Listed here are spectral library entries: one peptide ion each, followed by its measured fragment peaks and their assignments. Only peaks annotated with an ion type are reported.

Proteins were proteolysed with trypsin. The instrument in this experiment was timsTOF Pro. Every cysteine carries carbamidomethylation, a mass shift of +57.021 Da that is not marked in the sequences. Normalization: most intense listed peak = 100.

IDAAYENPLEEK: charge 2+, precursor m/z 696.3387
229.116 : 9 (b2)
300.154 : 21 (b3)
325.183 : 8 (int(NPL))
371.192 : 10 (b4)
405.198 : 6 (y3)
504.205 : 8 (int(YENP))
597.320 : 13 (y5-H2O)
615.330 : 85 (y5)
729.378 : 43 (y6)
840.410 : 8 (y7-H2O)
858.416 : 61 (y7)
1021.480 : 100 (y8)
1092.517 : 27 (y9)
1163.556 : 65 (y10)
1278.584 : 13 (y11)
1279.584 : 14 (y11 13C)
Match confidence: very strong

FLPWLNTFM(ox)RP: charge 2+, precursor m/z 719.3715
233.161 : 3 (a2)
397.223 : 8 (int(LPW))
544.293 : 3 (b4)
557.293 : 9 (y9-CH4SO²⁺)
566.278 : 5 (y4)
589.293 : 54 (y9²⁺)
603.324 : 5 (y5-CH4SO)
645.840 : 6 (y10²⁺)
657.372 : 2 (b5)
667.324 : 10 (y5)
717.372 : 8 (y6-CH4SO)
763.351 : 3 (y6-H2O)
781.364 : 29 (y6)
830.452 : 18 (y7-CH4SO)
894.451 : 34 (y7)
1016.536 : 4 (y8-CH4SO)
1062.506 : 4 (y8-H2O)
1080.527 : 13 (y8)
1113.585 : 6 (y9-CH4SO)
1160.559 : 14 (y9-NH3)
1177.579 : 100 (y9)
Match confidence: very strong